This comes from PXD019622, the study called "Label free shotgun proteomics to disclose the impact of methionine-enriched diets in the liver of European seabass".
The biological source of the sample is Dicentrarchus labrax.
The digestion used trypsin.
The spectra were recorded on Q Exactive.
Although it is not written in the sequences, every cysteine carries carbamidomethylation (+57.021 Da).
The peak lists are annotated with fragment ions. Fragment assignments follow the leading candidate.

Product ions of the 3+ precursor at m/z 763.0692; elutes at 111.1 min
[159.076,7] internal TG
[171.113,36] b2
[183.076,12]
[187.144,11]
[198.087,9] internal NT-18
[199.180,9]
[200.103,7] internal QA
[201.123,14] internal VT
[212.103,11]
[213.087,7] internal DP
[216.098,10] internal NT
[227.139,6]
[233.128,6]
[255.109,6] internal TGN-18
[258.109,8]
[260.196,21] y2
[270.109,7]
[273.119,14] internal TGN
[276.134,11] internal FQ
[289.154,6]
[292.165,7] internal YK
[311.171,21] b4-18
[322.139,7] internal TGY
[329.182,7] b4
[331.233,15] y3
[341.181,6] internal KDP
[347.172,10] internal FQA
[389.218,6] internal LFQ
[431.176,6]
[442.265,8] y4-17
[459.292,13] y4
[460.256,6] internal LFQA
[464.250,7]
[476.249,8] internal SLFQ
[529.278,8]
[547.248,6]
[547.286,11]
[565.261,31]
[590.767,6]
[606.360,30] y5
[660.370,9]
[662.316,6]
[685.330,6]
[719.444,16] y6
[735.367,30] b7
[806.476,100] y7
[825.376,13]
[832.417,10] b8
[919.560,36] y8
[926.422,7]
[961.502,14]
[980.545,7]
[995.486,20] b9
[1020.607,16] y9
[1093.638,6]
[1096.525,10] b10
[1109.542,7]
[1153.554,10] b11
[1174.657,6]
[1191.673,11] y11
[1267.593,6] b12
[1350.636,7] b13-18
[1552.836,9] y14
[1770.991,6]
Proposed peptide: AVTGYKDPYTGNTISLFQALK
Conf.: very high
Mods: none | Elemental formula: C105H163N25O32 | Calculated monoisotopic mass: 2286.1896 Da | Precursor mass error: -1.7 ppm | Intensity explained: 70% | Cleavages seen: 15 of 20 | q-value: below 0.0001